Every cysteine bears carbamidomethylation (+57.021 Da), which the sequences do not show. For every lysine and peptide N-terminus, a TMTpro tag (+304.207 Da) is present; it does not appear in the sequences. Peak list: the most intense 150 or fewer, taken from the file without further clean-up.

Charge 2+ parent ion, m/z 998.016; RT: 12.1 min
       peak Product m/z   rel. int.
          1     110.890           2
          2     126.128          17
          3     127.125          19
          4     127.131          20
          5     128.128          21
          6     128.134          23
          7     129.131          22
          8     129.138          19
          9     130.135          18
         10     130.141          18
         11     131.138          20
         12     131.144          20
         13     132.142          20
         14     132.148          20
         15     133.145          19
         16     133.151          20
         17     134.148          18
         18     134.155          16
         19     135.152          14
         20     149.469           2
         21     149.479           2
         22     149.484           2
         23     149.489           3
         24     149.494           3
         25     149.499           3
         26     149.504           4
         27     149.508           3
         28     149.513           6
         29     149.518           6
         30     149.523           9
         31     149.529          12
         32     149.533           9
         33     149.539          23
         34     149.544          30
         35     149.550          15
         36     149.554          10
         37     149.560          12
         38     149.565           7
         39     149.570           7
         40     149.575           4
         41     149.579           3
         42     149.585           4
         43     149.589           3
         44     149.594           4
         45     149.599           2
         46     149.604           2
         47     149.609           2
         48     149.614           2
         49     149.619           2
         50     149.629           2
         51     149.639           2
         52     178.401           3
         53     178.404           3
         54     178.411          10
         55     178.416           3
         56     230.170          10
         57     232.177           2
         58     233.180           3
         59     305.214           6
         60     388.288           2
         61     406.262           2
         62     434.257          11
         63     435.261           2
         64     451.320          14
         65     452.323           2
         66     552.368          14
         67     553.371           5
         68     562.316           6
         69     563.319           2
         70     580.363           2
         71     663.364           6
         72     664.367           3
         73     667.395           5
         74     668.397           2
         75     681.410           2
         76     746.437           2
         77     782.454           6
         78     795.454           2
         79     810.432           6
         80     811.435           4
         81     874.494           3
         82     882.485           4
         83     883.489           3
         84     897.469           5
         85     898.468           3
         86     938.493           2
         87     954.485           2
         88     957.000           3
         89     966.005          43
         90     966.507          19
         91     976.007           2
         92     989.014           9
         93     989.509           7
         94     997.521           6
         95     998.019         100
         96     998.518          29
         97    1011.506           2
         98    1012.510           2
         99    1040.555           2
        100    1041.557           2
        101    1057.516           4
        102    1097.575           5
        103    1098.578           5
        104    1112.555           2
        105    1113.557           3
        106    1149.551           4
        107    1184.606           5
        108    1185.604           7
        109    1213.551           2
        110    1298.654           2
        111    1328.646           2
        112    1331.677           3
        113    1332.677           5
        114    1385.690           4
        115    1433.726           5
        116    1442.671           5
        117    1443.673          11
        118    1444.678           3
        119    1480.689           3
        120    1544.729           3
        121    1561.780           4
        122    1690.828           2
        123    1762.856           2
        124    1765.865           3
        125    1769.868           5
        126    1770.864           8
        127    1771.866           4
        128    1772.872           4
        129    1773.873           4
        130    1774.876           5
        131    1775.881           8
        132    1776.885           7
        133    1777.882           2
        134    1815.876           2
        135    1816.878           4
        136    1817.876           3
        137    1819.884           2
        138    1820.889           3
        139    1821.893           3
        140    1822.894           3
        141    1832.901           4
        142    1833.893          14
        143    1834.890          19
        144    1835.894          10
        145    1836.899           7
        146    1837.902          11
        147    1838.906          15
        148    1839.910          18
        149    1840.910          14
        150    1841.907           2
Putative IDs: {"EQTFSGGTSQDTK picked at isotope +1": "90%"}
Mods: only the fixed ones
Formula: C72[13C]14H138N18[15N]4O31
Calculated monoisotopic mass: 1993.0249 Da
Share of listed intensity explained: 55%
Bonds covered: 12 of 12
Residues whose order the peaks leave open: none
Labelled peaks: 451.320 [y1], 552.368 [y2], 667.395 [y3], 795.454 [y4], 882.485 [y5], 1040.555 [y7], 1097.575 [y8], 1184.606 [y9], 1331.677 [y10], 434.257 [b1], 562.316 [b2], 663.364 [b3], 810.432 [b4], 897.469 [b5], 954.485 [b6], 1011.506 [b7], 1112.555 [b8], 1442.671 [b11], 406.262 [a1], 989.014 [precursor-NH3 2+], 997.521 [precursor 2+], 305.214 [intact tag], 126.128 [reporter ion], 127.125 [reporter ion], 127.131 [reporter ion], 128.128 [reporter ion], 128.134 [reporter ion], 129.131 [reporter ion], 129.138 [reporter ion], 130.135 [reporter ion], 130.141 [reporter ion], 131.138 [reporter ion], 131.144 [reporter ion], 132.142 [reporter ion], 132.148 [reporter ion], 133.145 [reporter ion], 133.151 [reporter ion], 134.148 [reporter ion], 134.155 [reporter ion], 135.152 [reporter ion], 435.261 [b1 isotope], 452.323 [y1 isotope], 553.371 [y2 isotope], 563.319 [b2 isotope], 664.367 [b3 isotope], 668.397 [y3 isotope], 811.435 [b4 isotope], 883.489 [y5 isotope], 898.468 [b5 isotope], 989.509 [precursor-NH3 2+ isotope], 998.019 [precursor 2+ isotope], 998.518 [precursor 2+ 2nd isotope], 1012.510 [b7 isotope], 1041.557 [y7 isotope], 1098.578 [y8 isotope], 1113.557 [b8 isotope], 1185.604 [y9 isotope], 1332.677 [y10 isotope], 1443.673 [b11 isotope], 1444.678 [b11 2nd isotope]

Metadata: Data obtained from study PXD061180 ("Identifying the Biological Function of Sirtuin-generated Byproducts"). The sample analysed here came from Homo sapiens. Sample conditions: strain: HCT116; material: cell lysate; extract: soluble fraction after 48-58 °C heat gradient; multiplexed treatments: water control, O-acetyl-ADP-ribose, ADP-ribose, nicotinamide, NAD, AMP (1 mM each). Proteins were digested with trypsin. Fragment spectra were generated by HCD and measured on Orbitrap Fusion Lumos.